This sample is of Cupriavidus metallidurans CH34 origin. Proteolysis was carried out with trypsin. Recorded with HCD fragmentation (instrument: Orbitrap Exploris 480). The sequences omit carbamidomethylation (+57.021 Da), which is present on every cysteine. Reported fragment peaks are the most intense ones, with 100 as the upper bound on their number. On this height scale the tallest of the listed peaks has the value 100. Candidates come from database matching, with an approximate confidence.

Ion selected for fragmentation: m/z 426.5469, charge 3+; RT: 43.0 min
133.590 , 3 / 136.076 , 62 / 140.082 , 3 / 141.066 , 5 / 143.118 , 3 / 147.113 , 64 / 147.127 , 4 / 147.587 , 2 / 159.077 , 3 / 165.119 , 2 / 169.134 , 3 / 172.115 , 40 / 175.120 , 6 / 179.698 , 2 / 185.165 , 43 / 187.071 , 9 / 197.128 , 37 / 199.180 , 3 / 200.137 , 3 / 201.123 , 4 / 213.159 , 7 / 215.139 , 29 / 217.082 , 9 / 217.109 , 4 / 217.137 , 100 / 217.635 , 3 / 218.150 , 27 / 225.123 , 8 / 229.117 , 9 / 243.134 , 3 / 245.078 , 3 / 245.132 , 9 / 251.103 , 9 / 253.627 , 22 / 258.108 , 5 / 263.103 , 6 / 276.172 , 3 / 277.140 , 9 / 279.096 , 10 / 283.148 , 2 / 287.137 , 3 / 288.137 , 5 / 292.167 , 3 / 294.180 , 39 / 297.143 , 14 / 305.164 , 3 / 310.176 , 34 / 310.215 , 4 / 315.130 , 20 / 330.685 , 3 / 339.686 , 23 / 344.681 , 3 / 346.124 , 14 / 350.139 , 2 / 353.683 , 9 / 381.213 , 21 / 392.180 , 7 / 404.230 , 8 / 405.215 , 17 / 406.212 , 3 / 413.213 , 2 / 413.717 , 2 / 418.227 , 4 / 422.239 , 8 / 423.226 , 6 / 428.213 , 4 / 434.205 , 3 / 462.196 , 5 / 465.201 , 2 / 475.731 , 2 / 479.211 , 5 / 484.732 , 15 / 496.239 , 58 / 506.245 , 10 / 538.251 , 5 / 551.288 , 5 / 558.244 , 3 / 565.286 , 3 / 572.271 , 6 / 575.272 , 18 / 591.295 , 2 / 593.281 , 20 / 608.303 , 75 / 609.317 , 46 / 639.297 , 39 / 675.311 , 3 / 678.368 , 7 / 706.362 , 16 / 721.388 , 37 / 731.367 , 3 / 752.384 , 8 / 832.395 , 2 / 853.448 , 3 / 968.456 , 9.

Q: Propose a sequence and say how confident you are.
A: HRPDSIFDYK
Assignment confidence: 99%
Not ruled out: nothing close

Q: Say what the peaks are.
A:
136.08 imm Y
147.11 y1
147.59 b2 2+
253.63 b4 2+
277.14 b2-NH3
288.14 b5-H2O 2+
292.17 y2-H2O
297.14 b5 2+
310.18 y2
344.68 b6-H2O 2+
353.68 b6 2+
475.73 b8-H2O 2+
484.73 b8 2+
506.25 b4
565.29 a5
572.27 y4
575.27 b5-H2O
593.28 b5
678.37 a6
706.36 b6
968.46 b8

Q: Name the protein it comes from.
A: Thymidylate synthase (thyA, Q1LK81), residues 234 to 243.

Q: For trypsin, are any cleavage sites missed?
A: Zero missed sites.